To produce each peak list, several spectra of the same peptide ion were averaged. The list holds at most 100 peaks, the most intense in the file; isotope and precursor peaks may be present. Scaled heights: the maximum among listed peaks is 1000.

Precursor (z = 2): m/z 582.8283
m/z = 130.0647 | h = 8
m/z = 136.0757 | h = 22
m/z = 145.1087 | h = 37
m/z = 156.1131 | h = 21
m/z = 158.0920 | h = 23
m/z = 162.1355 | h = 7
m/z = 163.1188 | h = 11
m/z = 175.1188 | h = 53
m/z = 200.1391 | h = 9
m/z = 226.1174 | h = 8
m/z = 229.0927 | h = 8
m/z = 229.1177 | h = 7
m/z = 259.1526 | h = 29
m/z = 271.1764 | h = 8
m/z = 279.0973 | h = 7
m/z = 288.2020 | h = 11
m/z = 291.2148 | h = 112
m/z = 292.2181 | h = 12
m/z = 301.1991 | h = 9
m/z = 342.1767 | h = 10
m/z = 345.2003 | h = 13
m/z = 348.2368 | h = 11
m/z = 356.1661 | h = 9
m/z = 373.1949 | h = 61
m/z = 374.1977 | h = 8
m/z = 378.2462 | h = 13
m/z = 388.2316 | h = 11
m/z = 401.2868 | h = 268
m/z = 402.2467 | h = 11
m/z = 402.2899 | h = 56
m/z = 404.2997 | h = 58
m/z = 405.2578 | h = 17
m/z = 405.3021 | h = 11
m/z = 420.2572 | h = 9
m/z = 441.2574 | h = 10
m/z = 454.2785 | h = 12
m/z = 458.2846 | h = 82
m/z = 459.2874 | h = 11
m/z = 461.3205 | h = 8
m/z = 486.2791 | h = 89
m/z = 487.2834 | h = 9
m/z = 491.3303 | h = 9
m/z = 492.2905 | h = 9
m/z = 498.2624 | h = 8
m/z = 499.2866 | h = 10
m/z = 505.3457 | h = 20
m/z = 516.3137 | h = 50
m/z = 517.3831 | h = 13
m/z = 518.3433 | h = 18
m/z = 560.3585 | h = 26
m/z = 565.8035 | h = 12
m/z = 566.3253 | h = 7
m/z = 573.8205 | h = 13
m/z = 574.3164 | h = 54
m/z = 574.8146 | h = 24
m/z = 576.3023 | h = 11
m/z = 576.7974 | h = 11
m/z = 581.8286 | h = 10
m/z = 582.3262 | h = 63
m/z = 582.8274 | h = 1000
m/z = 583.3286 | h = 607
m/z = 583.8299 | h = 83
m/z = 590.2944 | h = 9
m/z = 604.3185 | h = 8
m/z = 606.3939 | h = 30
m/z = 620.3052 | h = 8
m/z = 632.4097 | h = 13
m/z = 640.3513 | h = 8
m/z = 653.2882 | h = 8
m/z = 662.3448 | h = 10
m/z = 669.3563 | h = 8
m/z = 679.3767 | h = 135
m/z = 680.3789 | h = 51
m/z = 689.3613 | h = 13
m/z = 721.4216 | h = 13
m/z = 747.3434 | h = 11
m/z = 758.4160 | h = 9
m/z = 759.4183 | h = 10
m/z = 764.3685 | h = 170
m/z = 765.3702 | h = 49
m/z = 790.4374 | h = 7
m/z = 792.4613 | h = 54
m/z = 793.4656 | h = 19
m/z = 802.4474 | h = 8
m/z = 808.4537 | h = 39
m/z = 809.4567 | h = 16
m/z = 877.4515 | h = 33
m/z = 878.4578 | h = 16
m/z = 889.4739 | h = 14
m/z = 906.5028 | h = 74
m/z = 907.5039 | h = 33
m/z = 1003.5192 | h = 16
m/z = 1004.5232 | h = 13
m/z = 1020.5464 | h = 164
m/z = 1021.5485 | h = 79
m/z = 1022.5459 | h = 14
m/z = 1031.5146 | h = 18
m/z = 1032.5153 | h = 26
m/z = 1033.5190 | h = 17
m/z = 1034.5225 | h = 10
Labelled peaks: 175.1188 y1, 288.2020 y2, 401.2868 y3, 516.3137 y4, 679.3767 y5, 792.4613 y6, 906.5028 y7, 259.1526 b1, 373.1949 b2, 486.2791 b3, 764.3685 b5, 877.4515 b6, 158.0920 y1-NH3, 271.1764 y2-NH3, 499.2866 y4-NH3, 662.3448 y5-NH3, 889.4739 y7-NH3, 356.1661 b2-NH3, 747.3434 b5-NH3, 345.2003 a2, 458.2846 a3, 573.8205 p-H2O²⁺, 574.3164 p-NH3²⁺, 582.8274 p²⁺, 229.1177 int. DI, 279.0973 int. YD, 136.0757 immonium Y, 145.1087 intact tag, 374.1977 b2 13C, 402.2899 y3 13C, 459.2874 a3 13C, 487.2834 b3 13C, 574.8146 p-NH3²⁺ 13C, 583.3286 p²⁺ 13C, 583.8299 p²⁺ 13C2, 680.3789 y5 13C, 765.3702 b5 13C, 793.4656 y6 13C, 878.4578 b6 13C, 907.5039 y7 13C
Sequences that fit:
1) (itraq4)-NNIYDILR	99%
Theoretical neutral mass: 1163.6421 Da; Matched intensity: 74%

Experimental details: The biological source of the sample is Plasmodium falciparum. Dissociation method: HCD.